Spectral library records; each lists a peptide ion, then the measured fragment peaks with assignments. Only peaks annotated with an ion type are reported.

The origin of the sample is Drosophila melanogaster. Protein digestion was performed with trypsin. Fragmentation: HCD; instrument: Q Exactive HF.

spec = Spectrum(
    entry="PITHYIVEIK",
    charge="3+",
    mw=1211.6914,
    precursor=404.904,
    ms2=[(84.045,8.4,"immonium E-H2O"),(84.081,48.9,"immonium K-NH3"),(86.097,87.1,"immonium L/I"),(102.055,12.5,"immonium E"),(110.072,38.9,"immonium H"),(129.103,47.6,"y1-H2O"),(130.087,43.3,"y1-NH3"),(136.076,100.0,"immonium Y"),(147.113,55.7,"y1"),(183.149,25.8,"a2"),(213.160,6.7,"int IV"),(229.118,22.8,"int VE"),(239.113,17.1,"int TH"),(242.186,7.3,"y2-H2O"),(260.197,52.8,"y2"),(301.129,8.6,"int HY"),(306.660,14.2,"b5++"),(342.202,16.7,"int IVE"),(363.202,10.7,"b6++"),(371.228,13.4,"y3-H2O"),(402.177,11.0,"int THY"),(421.258,12.8,"a4"),(431.240,8.4,"b4-H2O"),(449.251,29.5,"b4"),(451.262,17.3,"y7++"),(488.307,24.8,"y4"),(501.783,7.4,"y8++"),(515.264,9.5,"int ITHY"),(584.318,8.0,"a5"),(601.391,18.3,"y5"),(612.314,22.6,"b5"),(725.395,11.2,"b6"),(764.456,20.3,"y6"),(824.468,6.5,"b7")]
)
Probability correct: 99%

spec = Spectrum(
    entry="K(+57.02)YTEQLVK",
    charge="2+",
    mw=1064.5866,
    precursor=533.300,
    ms2=[(84.045,18.8,"immonium E-H2O"),(84.082,95.6,"immonium K-NH3"),(86.097,100.0,"immonium L/I"),(101.071,11.9,"immonium Q"),(129.103,56.8,"y1-H2O"),(130.087,55.6,"y1-NH3"),(136.076,11.5,"immonium Y"),(147.113,94.4,"y1"),(246.182,34.8,"y2"),(332.162,13.2,"b2-NH3"),(359.267,10.3,"y3"),(579.280,12.5,"b4"),(707.336,48.6,"b5"),(717.419,37.5,"y6"),(820.421,41.7,"b6"),(880.476,30.3,"y7")]
)
Probability correct: 85%
Runners-up: (+57.02)-KYTEQLVK | 5%